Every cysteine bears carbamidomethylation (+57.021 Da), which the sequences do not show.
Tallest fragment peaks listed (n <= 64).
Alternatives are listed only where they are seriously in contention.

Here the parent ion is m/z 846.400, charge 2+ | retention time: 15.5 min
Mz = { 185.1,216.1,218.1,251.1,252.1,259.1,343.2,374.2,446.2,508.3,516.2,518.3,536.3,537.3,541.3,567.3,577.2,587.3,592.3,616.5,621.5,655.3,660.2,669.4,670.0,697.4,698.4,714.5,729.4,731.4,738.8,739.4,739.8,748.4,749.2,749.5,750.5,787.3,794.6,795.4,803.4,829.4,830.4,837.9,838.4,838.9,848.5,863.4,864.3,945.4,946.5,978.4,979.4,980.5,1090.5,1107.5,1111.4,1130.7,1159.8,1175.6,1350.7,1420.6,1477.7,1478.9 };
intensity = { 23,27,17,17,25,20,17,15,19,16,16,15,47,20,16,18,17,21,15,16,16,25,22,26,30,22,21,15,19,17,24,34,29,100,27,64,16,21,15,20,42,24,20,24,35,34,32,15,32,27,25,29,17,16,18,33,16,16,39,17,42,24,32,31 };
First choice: SKGPSEQDDPDLFTR
Assignment confidence: probable, 90%
Calculated monoisotopic mass: 1690.7798 Da
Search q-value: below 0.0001
Protein match: Vinylacetyl-CoA Delta-isomerase (Nmar_0207, A9A1Y2)
Residues: 161-175
Taxon: Nitrosopumilus maritimus
Measured neutral mass: 1690.785 Da
Ion assignments: y4+ at 536.3, y6+ +PD at 748.4, y7+ +D at 863.4, y8+ +D at 978.4, y13++ at 738.8, b2+ +SK at 216.1, b7+ at 714.5, b8+ +D at 829.4, y2-NH3+ at 259.1, y4-H2O+ at 518.3, y6-NH3+ at 731.4, b7-NH3+ at 697.4, y4+ 13C at 537.3, y8+ 13C at 979.4

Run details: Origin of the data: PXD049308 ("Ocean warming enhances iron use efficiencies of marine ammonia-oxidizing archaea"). Taxonomy: Nitrosopumilus maritimus SCM1. Recorded for this sample: strain: SCM1; material: whole cells; medium: trace metal clean medium with 1 mM ammonia. Enzymatic digestion was performed using trypsin. Analysis was carried out on Orbitrap Fusion. Fragment tolerance: 0.5 m/z.